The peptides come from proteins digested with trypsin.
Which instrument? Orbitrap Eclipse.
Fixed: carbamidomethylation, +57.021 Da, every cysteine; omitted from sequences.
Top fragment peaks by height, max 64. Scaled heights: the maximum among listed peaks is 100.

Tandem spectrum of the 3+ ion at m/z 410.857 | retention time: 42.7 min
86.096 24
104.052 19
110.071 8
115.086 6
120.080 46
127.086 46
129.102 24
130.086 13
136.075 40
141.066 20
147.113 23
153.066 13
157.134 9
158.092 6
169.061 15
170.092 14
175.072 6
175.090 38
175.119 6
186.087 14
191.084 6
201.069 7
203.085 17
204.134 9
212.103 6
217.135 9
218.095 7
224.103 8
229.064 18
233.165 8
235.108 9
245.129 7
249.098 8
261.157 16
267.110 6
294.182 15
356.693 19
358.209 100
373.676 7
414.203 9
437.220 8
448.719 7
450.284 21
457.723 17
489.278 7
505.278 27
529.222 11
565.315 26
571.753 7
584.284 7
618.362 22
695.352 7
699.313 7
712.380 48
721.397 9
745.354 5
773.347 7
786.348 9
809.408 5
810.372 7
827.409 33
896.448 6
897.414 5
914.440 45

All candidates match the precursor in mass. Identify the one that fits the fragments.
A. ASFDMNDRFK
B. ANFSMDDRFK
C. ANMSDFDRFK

Answer: C, ANMSDFDRFK. b and y ions that find a matching peak: 4 for A, 5 for B and 11 for C.

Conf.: 0.99
Peaks accounted for:
- 712.380: y(5)
- 120.080: imm(F)
- 914.440: y(7)
- 827.409: y(6)
- 565.315: y(4)
- 129.102: y(1)-18
- 147.113: y(1)
- 450.284: y(3)
- 104.052: imm(M)
- 356.693: y(5)(2+)
- 457.723: y(7)(2+)
- 169.061: b(2)-17
- 294.182: y(2)
- 186.087: b(2)
- 130.086: y(1)-17
- 414.203: y(6)(2+)
- 217.135: y(3)-17(2+)
- 695.352: y(5)-17
- 571.753: y(9)-17(2+)
- 448.719: y(7)-18(2+)
- 810.372: y(6)-17
- 158.092: a(2)
- 897.414: y(7)-17
Looks chimeric with: AMLFPGGK (2+, m/z 410.72): b(2) 203.085, y(2) 204.134, y(3) 261.157, y(4) 358.209, y(5) 505.278, y(6) 618.362